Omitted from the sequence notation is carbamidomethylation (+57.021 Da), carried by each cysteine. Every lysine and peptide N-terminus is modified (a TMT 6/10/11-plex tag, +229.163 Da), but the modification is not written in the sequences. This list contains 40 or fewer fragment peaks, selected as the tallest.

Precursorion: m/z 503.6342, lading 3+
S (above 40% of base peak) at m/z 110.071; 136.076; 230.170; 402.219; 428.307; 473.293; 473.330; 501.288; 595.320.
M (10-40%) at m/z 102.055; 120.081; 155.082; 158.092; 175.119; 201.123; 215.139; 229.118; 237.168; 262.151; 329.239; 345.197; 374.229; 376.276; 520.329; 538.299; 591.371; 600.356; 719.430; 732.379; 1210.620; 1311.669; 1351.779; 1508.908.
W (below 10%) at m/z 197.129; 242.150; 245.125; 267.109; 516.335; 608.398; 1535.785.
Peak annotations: y1 (376.276), y2 (473.330), y2^2+ (237.168), b1 (329.239), b2 (428.307), b3 (591.371), b4 (719.430), imm Y (136.076), cleaved tag (230.170)
Peptide call: VVYQPGYPK
How sure: 99%
Not ruled out: none
Chemical formula: C67[13C]8H115N13[15N]2O17
Theoretical neutral mass: 1507.8804 Da
Precursor mass error: +0.2 ppm
Intensity explained: 33%
Cleavages seen: 6 of 8
Species: Homo sapiens
Stretches of unproven order: P5-Y7

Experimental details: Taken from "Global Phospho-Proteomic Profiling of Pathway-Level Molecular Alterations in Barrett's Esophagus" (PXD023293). Origin (species): Homo sapiens. The sample: material: esophageal biopsy; multiplexed: Barrett's esophagus, paired adjacent normal and non-Barrett's control biopsies. Proteins were proteolysed with trypsin. The spectra were recorded on Q Exactive HF-X. The software merged each recognised isotope cluster into one peak at charge 1.